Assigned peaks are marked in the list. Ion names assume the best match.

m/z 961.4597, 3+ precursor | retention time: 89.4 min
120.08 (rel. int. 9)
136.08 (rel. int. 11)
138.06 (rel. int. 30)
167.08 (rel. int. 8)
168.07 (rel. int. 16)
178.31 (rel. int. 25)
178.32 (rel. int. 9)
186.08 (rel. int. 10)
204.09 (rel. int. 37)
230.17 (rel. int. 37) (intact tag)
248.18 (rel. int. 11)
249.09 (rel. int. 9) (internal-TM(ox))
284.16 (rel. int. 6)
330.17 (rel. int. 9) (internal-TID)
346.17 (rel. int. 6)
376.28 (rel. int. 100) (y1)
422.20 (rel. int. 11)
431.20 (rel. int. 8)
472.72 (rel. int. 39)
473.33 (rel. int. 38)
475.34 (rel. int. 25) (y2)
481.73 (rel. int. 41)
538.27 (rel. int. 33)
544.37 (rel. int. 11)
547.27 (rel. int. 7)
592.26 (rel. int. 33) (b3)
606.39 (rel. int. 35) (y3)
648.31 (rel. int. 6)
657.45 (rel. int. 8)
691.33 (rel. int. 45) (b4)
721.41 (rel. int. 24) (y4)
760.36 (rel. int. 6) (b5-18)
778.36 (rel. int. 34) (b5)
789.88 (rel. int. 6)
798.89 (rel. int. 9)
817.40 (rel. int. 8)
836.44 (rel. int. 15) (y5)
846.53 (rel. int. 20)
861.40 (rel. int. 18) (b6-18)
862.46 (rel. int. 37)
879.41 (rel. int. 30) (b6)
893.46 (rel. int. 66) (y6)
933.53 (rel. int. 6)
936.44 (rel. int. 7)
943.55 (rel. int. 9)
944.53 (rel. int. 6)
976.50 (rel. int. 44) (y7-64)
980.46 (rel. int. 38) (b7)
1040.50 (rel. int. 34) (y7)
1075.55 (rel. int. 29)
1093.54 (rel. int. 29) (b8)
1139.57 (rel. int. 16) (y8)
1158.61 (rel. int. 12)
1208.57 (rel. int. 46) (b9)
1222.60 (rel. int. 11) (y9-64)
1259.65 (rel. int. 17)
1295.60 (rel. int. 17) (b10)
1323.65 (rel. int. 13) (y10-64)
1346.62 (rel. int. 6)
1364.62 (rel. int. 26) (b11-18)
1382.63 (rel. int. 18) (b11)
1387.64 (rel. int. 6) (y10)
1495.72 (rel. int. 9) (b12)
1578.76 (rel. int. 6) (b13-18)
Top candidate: (tmt)-C(cam)SDVSTTIDSSLTM(ox)VM(ox)GDDMVK(tmt)
Assignment confidence: very strong
Modified residues: a TMT 6/10/11-plex tag on the N-terminus, carbamidomethylation on C1, oxidation on M14, oxidation on M16 and a TMT 6/10/11-plex tag on K22 | Formula: C111[13C]8H202N26[15N]2O45S4 | Calculated monoisotopic mass: 2881.3471 Da | Precursor mass error: +3.5 ppm | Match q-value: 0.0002 | Neutral mass: 2881.357 Da | Order not fixed by the main ion series: C1-D3, T13-M14

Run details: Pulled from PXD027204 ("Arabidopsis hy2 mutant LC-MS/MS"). The sample is from Arabidopsis thaliana. Sample details: strain: Col-4; material: seedlings; genotype: wild type; medium: half-strength Murashige and Skoog, 1% sucrose, agar; fraction: 5. Proteins were proteolysed with trypsin. Instrument used: Orbitrap Fusion Lumos. Fragmentation used: HCD.